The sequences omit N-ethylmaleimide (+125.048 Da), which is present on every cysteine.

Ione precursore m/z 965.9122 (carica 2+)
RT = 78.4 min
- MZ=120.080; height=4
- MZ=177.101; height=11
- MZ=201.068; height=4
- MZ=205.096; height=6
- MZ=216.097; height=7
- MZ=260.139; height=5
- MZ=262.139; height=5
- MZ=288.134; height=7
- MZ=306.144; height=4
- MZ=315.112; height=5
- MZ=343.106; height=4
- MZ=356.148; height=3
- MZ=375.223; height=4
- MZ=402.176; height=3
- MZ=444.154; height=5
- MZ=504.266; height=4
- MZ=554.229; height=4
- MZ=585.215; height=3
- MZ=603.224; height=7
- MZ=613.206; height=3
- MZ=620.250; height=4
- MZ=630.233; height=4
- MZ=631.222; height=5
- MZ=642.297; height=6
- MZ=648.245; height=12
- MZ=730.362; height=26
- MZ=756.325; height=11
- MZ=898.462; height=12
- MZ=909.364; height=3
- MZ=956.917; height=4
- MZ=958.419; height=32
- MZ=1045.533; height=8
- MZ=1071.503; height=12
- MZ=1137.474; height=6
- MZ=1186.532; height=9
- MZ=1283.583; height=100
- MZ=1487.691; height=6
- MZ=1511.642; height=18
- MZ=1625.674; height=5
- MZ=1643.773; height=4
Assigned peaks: 262.139 y(2), 375.223 y(3), 504.266 y(4), 730.362 y(6), 958.419 y(7), 1071.503 y(8), 1186.532 y(9), 1283.583 y(10), 642.297 y(10)^2, 1511.642 y(11), 756.325 y(11)^2, 1625.674 y(12), 205.096 b(2), 306.144 b(3), 648.245 b(5), 288.134 b(3)-H2O, 402.176 b(4)-H2O, 630.233 b(5)-H2O, 631.222 b(5)-NH3, 177.101 a(2), 620.250 a(5), 956.917 prec-H2O^2, 216.097 internal TN, 315.112 internal NC-CO, 343.106 internal NC, 356.148 internal PEE, 444.154 internal TNC, 554.229 internal CPDI, 120.080 immonium F
Candidate peptides:
1. GFTNCPDICPEELDK 99%
PTMs: only the fixed ones
Share of listed intensity explained: 84%
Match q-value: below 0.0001

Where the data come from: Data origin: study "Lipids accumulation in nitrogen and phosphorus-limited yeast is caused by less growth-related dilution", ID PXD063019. The study covers Yarrowia lipolytica and Rhodotorula toruloides. Conditions of this sample: strain: IFO0880; material: cells; method: label-free data-dependent acquisition, Orbitrap Fusion Lumos. Digestion protease: trypsin. Acquired with HCD fragmentation.